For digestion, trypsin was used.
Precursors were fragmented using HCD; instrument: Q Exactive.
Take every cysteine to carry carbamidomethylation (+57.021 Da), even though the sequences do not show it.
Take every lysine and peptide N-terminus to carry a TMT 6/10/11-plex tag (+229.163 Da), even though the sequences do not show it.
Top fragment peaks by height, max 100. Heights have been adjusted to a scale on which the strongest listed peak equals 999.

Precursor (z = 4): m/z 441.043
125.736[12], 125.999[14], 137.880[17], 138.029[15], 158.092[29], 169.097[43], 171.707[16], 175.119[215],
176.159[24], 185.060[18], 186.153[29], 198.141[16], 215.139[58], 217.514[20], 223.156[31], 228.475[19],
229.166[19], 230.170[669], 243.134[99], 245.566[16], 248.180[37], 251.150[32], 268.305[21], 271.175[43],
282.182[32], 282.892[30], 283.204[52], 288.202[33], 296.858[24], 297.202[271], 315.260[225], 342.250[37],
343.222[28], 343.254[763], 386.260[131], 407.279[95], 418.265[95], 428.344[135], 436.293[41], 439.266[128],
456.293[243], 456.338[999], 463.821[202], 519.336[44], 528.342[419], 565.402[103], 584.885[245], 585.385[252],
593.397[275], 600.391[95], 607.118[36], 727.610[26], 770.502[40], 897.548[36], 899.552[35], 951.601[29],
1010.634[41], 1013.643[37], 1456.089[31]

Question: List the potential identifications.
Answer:
* LIHLEIKPAIR (prob. 99%)

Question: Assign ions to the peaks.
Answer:
175.119 y1
288.202 y2
456.293 y4
407.279 y5^2
463.821 y6^2
528.342 y7^2
584.885 y8^2
343.254 b1
456.338 b2
593.397 b3
297.202 b3^2
418.265 b5^2
158.092 y1-17
271.175 y2-17
439.266 y4-17
519.336 y7-18^2
315.260 a1
428.344 a2
565.402 a3
169.097 internal PA
215.139 internal LE-28
223.156 internal IH-28
243.134 internal LE
251.150 internal IH
282.182 internal PAI
600.391 internal EIK
230.170 tag ion
585.385 y8^2+i

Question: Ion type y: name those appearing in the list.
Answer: y1, y2, y4, y5, y6, y7 and y8.

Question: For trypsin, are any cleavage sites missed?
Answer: Missed cleavages: none.

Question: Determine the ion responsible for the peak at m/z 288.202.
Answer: m/z 288.202 is identified as y2, representing the last 2 residues (IR), charge 1+.

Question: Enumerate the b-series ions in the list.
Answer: b1, b2, b3 and b5.